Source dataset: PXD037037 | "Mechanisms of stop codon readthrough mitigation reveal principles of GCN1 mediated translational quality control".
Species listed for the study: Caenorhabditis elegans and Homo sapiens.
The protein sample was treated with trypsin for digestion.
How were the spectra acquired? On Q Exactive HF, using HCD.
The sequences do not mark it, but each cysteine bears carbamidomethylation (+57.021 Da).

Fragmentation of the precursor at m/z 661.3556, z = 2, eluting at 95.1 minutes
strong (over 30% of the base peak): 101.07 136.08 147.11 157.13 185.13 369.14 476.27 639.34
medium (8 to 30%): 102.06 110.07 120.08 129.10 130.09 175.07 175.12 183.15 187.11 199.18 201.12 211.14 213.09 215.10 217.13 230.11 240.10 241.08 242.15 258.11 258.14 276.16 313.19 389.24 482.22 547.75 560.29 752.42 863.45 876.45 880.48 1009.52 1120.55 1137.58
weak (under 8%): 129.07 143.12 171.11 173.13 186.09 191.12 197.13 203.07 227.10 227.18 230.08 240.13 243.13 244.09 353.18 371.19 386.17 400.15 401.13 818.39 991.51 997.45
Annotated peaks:
immonium Q 101.07
immonium E 102.06
y1-18 129.10
y1-17 130.09
immonium Y 136.08
y1 147.11
a2 157.13
int. SL-28 173.13
b2 185.13
int. SL 201.12
int. QE-28 230.11
int. QE-18 240.10
int. LQ 242.15
int. LE 243.13
int. QE 258.11
y2-18 258.14
y2 276.16
b3 313.19
int. LQE-18 353.18
int. LQE 371.19
int. QEQ 386.17
y3 389.24
y4 476.27
y9-18^2 560.29
y5 639.34
y6 752.42
y7-17 863.45
y7 880.48
y8-18 991.51
y8 1009.52
y9-17 1120.55
y9 1137.58
Likeliest peptide: ALQEQLYSLEK - confident, 99%
Modifications: none; Elemental formula: C59H96N14O20; Bonds covered: 9 of 10; Organism: Caenorhabditis elegans; Neutral mass: 1320.697 Da; Residues whose order the peaks leave open: A1-L2